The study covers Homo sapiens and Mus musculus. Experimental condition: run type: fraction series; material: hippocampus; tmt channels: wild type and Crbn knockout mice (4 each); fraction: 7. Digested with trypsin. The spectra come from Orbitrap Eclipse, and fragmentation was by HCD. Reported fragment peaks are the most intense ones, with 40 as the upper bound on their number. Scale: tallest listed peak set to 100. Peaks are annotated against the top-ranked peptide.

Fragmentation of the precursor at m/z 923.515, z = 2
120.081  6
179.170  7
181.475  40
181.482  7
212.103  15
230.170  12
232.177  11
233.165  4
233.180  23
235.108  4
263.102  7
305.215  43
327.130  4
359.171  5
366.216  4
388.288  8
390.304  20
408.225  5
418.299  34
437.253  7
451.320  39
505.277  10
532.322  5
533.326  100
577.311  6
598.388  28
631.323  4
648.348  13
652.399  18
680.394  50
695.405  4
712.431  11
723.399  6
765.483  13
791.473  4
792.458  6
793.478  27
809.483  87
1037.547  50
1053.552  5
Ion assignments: y(1)+ +K(tmtpro) = 451.320 | y(2)+ +F = 598.388 | y(3)+ +N = 712.431 | y(4)+ +P = 809.483 | y(6)+ +ED = 1053.552 | b(1)+ +(tmtpro)-L = 418.299 | b(2)+ +D = 533.326 | b(3)+ +F = 680.394 | b(4)+ +I = 793.478 | b(6)+ +ED = 1037.547 | y(3)-NH3+ = 695.405 | y(4)-H2O+ = 791.473 | y(4)-NH3+ = 792.458 | y(8)-H2O++ = 648.348 | a(1)+ = 390.304 | a(3)+ = 652.399 | a(4)+ = 765.483 | int(PN) = 212.103 | int(DF-CO) = 235.108 | int(DF) = 263.102 | int(DPN) = 327.130 | int(PNF) = 359.171 | immonium F = 120.081 | tag ion = 305.215
Candidate: (tmtpro)-LDFIEDPNFK(tmtpro) - 0.99
Mods: a TMTpro tag on the N-terminus and a TMTpro tag on K10; Bonds covered: 8 of 9; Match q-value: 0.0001; Order not fixed by the main ion series: E5-D6